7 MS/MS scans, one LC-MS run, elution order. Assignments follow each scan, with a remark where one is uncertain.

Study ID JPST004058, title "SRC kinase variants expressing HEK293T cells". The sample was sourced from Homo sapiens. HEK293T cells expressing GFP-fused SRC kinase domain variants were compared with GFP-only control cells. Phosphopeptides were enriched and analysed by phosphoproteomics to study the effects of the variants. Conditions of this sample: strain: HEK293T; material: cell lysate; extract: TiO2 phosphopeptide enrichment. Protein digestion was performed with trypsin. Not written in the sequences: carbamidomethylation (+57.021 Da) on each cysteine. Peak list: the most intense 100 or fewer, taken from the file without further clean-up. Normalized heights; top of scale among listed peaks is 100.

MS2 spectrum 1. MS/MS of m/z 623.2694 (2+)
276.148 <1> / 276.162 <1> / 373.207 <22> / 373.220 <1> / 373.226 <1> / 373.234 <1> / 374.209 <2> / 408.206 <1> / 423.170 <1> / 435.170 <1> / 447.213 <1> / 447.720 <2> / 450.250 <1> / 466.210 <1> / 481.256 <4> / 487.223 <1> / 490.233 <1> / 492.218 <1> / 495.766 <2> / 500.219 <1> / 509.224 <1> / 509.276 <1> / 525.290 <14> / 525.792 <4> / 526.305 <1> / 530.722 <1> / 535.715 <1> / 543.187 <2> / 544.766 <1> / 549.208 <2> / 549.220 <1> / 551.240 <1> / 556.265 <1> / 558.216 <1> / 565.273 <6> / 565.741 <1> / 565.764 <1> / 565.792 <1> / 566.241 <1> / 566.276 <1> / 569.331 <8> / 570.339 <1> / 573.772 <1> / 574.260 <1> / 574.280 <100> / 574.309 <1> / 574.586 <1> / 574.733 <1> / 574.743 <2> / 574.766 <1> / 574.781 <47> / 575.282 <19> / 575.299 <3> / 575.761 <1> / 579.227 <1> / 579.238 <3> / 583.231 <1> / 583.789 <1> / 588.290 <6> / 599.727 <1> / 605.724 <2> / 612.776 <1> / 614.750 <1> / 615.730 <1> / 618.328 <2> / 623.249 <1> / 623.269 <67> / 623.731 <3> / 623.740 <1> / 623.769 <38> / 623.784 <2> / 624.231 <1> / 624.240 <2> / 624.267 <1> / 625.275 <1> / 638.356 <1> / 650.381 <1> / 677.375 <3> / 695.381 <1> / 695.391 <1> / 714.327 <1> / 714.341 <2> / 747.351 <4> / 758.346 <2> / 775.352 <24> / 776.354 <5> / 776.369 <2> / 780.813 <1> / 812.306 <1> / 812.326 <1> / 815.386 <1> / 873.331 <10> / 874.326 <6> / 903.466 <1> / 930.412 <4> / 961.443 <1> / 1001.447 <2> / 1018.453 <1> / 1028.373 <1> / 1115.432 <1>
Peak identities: y3 at 373.207, y5 at 569.331, y8^2 at 490.233, b7 at 873.331, y5-H2O^2 at 276.162, y6-H3PO4 at 638.356, y8-H2O at 961.443, b5-H3PO4 at 579.227, b7-H3PO4 at 775.352, b9-H3PO4 at 1001.447, prec-H3PO4^2 at 574.280, prec-NH3^2 at 614.750, prec^2 at 623.269, y5 isotope at 570.339, prec^2 isotope at 623.769, b7-H3PO4 isotope at 776.354
Leading candidate: S(ph)VSRS(ph)PVPEK - 75%; alternatively SVS(ph)RS(ph)PVPEK - 10%; alternatively S(ph)VS(ph)RSPVPEK - 10%
Too few site-determining ions to place the modification firmly.

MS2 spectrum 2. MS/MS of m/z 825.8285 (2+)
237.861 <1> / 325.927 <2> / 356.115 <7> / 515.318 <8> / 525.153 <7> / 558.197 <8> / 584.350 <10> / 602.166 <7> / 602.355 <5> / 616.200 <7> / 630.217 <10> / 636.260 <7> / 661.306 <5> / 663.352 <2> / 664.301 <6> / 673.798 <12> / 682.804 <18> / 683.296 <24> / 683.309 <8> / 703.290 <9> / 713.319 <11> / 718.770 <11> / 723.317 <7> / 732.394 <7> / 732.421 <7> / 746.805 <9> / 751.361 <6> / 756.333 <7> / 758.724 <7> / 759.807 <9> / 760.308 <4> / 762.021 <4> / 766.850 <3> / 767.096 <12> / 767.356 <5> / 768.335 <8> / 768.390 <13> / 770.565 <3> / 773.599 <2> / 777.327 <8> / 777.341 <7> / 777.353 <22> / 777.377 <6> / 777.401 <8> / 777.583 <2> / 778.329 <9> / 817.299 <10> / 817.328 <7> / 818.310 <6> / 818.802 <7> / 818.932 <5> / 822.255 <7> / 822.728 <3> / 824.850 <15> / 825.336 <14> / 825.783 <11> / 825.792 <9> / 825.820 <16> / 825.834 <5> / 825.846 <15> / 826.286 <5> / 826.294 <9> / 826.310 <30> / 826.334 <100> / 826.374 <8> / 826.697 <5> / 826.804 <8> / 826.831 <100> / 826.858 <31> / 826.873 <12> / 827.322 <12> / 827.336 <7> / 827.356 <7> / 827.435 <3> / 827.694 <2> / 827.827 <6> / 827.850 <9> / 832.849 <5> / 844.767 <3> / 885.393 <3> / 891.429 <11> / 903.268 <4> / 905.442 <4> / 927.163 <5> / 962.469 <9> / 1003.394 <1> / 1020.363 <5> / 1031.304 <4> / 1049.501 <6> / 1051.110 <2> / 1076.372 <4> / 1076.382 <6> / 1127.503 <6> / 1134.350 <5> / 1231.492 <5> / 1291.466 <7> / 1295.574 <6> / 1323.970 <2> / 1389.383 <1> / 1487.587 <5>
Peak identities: y5 at 515.318, y6 at 602.355, y9 at 905.442, y10 at 962.469, y11 at 1049.501, y13 at 1295.574, y6-H2O at 584.350, y14-H2O^2 at 682.804, y14-NH3^2 at 683.296, b10-H2O at 1031.304, prec-NH3^2 at 817.328, y14-H2O^2 isotope at 683.309
Leading candidate: S(ph)TSMDSGSSESPASLK - 55%; alternatively STS(ph)MDSGSSESPASLK - 30%
Too few site-determining ions to place the modification firmly.

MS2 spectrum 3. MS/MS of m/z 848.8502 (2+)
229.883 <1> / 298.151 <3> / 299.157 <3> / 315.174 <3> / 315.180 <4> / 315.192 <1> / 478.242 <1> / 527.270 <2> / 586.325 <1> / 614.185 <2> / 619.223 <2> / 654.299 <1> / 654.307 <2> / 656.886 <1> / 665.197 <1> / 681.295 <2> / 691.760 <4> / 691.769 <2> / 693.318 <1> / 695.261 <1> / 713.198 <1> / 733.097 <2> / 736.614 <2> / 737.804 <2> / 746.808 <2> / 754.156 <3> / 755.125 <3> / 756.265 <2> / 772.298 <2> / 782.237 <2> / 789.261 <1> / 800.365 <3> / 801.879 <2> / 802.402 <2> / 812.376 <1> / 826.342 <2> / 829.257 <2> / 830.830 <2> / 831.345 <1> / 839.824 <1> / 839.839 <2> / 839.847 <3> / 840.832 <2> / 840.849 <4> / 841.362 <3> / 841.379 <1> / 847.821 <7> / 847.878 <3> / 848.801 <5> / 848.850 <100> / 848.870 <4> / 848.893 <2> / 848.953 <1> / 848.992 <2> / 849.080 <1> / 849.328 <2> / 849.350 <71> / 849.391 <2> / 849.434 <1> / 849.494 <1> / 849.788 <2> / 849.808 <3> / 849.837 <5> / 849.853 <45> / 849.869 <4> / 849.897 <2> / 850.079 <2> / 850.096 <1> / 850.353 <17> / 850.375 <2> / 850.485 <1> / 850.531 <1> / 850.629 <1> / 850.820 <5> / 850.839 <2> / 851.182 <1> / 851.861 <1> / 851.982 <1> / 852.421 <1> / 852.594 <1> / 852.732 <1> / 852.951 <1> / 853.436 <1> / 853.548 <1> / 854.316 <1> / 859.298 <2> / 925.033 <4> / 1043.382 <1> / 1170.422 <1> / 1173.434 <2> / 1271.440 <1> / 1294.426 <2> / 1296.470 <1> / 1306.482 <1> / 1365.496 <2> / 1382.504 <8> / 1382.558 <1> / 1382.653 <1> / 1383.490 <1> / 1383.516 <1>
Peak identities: y6 at 654.307, y8 at 812.376, y10 at 1170.422, y12 at 1382.504, y12^2 at 691.760, b2 at 315.180, b8 at 1043.382, y12-NH3 at 1365.496, y13-H2O^2 at 746.808, b2-NH3 at 298.151, prec-H2O^2 at 839.839, prec^2 at 848.850
Leading candidate: WKPDY(ph)DSAASEYGK - 90%
Precursor error: +2.4 ppm | Intensity explained: 31% | Cleavages seen: 4 of 13

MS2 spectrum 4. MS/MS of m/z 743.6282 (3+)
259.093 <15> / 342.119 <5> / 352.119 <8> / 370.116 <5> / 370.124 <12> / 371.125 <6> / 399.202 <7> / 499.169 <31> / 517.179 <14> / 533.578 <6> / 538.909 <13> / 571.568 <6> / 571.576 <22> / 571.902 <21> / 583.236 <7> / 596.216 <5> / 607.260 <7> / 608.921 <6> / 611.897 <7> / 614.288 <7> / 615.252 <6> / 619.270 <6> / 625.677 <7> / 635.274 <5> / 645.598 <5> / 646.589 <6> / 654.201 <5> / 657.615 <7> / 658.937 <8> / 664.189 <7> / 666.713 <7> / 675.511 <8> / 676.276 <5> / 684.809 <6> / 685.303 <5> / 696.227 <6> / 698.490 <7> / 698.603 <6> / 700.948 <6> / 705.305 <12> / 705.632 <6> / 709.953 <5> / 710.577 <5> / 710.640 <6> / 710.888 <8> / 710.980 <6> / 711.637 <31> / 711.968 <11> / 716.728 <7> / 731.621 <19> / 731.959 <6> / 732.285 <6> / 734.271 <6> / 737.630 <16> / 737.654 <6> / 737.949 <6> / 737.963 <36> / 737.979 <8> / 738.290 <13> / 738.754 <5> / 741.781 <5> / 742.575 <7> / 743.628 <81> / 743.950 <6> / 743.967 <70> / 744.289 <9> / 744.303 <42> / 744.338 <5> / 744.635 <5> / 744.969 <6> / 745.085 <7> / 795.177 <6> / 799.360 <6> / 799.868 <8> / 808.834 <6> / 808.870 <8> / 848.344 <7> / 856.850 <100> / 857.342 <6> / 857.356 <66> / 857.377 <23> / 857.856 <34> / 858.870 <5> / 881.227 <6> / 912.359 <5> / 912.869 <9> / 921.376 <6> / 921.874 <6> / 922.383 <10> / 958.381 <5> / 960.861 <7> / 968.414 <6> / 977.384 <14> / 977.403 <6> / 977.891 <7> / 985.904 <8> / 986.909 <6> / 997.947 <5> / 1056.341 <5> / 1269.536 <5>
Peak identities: y14^2 at 856.850, y15^2 at 921.376, y16^2 at 985.904, b2 at 259.093, b4 at 517.179, y7-H2O at 977.384, y14-NH3^2 at 848.344, y15-NH3^2 at 912.869, b3-H2O at 370.124, b4-H2O at 499.169, b5-H2O at 596.216, prec-H2O^3 at 737.630, prec-NH3^3 at 737.949, prec^3 at 743.628, b3-H2O isotope at 371.125, prec-H2O^3 isotope at 737.963, prec-NH3^3 isotope at 738.290, prec^3 isotope at 743.967, prec^3 2nd isotope at 744.303, prec^3 3rd isotope at 744.635, y14^2 isotope at 857.356, y14^2 2nd isotope at 857.856, y15^2 isotope at 921.874, y15^2 2nd isotope at 922.383
Leading candidate: EEEEPMDTSSVTHT(ph)EHYK - 15%; alternatively EEEEPMDTSSVTHTEHY(ph)K - 15%; alternatively EEEEPMDTSSVT(ph)HTEHYK - 15%
Too few site-determining ions to place the modification firmly.

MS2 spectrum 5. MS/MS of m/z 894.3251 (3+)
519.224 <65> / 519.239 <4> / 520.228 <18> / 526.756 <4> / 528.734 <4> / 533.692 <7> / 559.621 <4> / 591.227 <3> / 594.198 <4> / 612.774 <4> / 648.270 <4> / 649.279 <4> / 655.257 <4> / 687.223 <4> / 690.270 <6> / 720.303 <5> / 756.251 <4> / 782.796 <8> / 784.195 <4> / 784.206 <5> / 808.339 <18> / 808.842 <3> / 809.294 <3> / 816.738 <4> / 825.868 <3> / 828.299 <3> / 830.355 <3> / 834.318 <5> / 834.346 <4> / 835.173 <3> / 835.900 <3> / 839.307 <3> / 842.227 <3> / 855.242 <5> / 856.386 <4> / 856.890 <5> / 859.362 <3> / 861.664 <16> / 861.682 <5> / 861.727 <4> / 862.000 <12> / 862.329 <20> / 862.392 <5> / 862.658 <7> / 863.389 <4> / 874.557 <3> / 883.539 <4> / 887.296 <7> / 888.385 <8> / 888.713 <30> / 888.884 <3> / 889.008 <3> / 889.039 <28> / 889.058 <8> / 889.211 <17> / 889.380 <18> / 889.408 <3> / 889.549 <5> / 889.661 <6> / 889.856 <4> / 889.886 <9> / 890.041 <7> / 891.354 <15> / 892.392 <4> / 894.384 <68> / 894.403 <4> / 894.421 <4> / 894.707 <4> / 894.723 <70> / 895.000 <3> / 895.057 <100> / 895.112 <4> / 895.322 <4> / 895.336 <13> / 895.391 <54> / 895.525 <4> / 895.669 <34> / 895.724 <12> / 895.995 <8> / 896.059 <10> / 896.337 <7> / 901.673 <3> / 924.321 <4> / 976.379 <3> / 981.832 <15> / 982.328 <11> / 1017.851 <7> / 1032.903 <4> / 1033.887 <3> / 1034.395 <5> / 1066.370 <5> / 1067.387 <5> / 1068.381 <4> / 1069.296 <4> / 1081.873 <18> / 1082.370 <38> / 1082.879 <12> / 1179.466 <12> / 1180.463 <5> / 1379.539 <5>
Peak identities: y4 at 519.224, y5 at 648.270, y7 at 834.318, y8 at 891.354, y10^2 at 594.198, y12^2 at 687.223, b9 at 1066.370, b9^2 at 533.692, b10 at 1179.466, b12 at 1379.539, b12^2 at 690.270, b16^2 at 924.321, b17^2 at 981.832, b19^2 at 1081.873, b19-H3PO4^2 at 1032.903, prec-H3PO4^3 at 861.664, y4 isotope at 520.228, y5 isotope at 649.279, prec-H3PO4^3 isotope at 862.000, prec-H3PO4^3 2nd isotope at 862.329, prec-H3PO4^3 3rd isotope at 862.658, b17^2 isotope at 982.328, b19^2 isotope at 1082.370, b19^2 2nd isotope at 1082.879, b10 isotope at 1180.463
Leading candidate: DHFYSDDDAIEADS(ph)EGDAEPCDK - 90%
Precursor error: +3.8 ppm | Intensity explained: 29% | Cleavages seen: 10 of 22

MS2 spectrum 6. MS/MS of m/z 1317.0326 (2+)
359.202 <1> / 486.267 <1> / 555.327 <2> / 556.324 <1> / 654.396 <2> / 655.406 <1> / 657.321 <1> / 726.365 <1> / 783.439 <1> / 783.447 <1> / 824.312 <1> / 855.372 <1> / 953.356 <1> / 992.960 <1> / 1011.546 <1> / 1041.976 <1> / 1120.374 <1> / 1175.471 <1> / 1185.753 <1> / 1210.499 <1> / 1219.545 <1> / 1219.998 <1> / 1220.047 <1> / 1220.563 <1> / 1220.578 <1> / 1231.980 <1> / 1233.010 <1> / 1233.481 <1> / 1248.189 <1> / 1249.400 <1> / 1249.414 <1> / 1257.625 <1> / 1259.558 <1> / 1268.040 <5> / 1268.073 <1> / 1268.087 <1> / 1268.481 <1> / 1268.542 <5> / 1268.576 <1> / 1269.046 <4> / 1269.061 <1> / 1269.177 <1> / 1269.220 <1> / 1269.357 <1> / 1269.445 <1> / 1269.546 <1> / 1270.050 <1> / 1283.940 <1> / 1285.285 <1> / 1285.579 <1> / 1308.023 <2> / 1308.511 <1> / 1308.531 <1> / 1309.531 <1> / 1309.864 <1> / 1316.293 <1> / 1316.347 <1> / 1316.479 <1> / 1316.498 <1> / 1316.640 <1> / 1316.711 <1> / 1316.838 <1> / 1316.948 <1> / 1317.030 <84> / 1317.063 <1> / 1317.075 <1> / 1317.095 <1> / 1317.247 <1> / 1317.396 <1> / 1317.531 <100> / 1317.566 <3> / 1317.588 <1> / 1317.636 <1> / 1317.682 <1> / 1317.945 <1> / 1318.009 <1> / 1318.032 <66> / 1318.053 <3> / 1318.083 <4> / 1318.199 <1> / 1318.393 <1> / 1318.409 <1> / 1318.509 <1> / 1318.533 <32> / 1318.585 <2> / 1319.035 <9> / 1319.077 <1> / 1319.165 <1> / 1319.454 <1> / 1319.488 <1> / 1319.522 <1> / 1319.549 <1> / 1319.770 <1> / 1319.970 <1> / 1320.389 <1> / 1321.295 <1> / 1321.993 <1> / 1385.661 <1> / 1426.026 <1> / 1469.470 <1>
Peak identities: y3 at 359.202, y5 at 555.327, y6 at 654.396, y7 at 783.439, y9 at 1011.546, y21^2 at 1231.980, b7 at 657.321, b8 at 824.312, b9 at 953.356, b10 at 1120.374, b11 at 1249.400, b9-H3PO4 at 855.372, prec-H3PO4^2 at 1268.040, prec-H2O^2 at 1308.023, prec^2 at 1317.030, y6 isotope at 655.406, prec-H2O^2 isotope at 1308.531
Leading candidate: VADAKGDS(ph)ES(ph)EEDEDLEVPVPSR - 99%
Precursor error: +1.5 ppm | Intensity explained: 28% | Cleavages seen: 11 of 22

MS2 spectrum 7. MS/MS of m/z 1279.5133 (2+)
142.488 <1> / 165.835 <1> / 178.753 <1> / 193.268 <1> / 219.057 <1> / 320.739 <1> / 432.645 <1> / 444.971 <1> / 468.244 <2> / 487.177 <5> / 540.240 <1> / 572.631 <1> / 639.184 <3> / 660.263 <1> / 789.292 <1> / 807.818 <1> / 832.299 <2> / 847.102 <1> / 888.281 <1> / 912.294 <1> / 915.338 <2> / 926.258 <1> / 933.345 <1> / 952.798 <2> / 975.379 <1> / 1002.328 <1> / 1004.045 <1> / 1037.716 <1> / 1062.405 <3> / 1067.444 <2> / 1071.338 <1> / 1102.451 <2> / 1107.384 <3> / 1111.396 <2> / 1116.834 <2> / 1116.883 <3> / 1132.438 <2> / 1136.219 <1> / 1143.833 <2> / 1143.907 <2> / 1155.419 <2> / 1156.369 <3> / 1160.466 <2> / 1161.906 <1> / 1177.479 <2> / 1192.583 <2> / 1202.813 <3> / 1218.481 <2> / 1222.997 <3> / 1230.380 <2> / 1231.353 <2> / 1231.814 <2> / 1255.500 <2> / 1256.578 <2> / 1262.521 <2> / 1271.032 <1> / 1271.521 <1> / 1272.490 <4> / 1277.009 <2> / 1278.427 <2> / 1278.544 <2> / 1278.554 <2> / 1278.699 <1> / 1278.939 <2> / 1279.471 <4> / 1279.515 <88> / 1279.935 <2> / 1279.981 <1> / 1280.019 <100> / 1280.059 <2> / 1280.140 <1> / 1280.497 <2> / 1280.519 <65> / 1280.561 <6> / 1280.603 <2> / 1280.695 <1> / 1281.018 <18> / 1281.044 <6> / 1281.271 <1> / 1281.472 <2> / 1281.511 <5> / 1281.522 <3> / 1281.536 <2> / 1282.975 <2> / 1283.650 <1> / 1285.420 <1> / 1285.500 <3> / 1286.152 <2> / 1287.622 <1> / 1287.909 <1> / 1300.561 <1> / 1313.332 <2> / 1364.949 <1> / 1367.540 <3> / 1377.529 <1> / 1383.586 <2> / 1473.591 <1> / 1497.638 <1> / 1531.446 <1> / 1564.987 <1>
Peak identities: y4 at 468.244, y8 at 1067.444, y10 at 1255.500, y11 at 1383.586, b4 at 487.177, b7 at 832.299, b8 at 933.345, b9 at 1062.405, b8-H2O at 915.338, b11-H2O at 1285.500, b13-H2O at 1473.591, prec^2 at 1279.515, prec^2 isotope at 1280.019
Leading candidate: NQDETEDTELQGMNEY(ph)LSSFK - 90%
Precursor error: -3.2 ppm | Intensity explained: 49% | Cleavages seen: 8 of 20